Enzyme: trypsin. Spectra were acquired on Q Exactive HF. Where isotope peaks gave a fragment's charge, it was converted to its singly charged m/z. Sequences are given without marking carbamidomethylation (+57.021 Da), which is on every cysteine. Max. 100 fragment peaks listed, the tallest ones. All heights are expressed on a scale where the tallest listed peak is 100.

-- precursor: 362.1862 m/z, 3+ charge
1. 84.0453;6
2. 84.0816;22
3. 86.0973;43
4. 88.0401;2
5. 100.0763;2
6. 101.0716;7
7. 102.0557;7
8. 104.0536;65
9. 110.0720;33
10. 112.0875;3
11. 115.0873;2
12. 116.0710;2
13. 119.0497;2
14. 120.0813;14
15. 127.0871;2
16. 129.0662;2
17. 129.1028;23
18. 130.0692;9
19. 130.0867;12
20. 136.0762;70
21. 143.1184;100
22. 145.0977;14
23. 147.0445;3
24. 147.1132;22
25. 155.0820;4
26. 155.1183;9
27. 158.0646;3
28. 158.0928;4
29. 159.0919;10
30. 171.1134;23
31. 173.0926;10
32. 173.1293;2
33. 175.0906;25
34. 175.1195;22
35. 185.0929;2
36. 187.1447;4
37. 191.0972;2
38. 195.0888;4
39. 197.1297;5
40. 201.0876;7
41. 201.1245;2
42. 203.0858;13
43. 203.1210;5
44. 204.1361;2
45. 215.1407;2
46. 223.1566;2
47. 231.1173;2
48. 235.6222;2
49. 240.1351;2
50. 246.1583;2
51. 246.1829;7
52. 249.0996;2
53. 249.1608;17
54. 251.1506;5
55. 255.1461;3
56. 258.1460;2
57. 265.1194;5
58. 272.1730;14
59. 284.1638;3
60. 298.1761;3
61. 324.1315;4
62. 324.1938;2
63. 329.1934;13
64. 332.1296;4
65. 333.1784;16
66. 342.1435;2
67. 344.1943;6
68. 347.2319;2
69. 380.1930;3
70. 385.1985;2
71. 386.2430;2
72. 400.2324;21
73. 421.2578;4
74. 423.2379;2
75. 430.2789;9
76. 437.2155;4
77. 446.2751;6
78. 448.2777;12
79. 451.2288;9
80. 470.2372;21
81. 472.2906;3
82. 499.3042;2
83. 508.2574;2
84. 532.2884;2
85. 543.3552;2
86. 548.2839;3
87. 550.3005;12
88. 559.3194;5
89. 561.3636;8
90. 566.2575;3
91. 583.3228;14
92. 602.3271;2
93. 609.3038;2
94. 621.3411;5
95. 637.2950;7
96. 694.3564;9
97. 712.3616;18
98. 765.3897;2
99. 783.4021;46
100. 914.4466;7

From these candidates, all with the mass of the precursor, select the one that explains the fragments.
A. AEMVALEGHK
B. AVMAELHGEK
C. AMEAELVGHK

The answer is B.

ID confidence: secure, 99%
Ion assignments: 147.1132 is y1 | 333.1784 is y3 | 470.2372 is y4 | 235.6222 is y4^2 | 583.3228 is y5 | 712.3616 is y6 | 783.4021 is y7 | 914.4466 is y8 | 171.1134 is b2 | 129.1028 is y1-H2O | 130.0867 is y1-NH3 | 258.1460 is y2-H2O | 130.0692 is y2-NH3^2 | 694.3564 is y6-H2O | 765.3897 is y7-H2O | 143.1184 is a2 | 173.0926 is int AE-CO | 175.0906 is int MA-CO | 195.0888 is int HG | 201.0876 is int AE | 203.0858 is int MA | 203.1210 is int VM-CO | 223.1566 is int LH-CO | 231.1173 is int VM | 251.1506 is int LH | 324.1315 is int HGE | 332.1296 is int MAE | 380.1930 is int ELH | 437.2155 is int ELHG | 451.2288 is int AELH | 84.0453 is immonium E-H2O | 84.0816 is immonium K-NH3 | 86.0973 is immonium L/I | 102.0557 is immonium E | 104.0536 is immonium M | 110.0720 is immonium H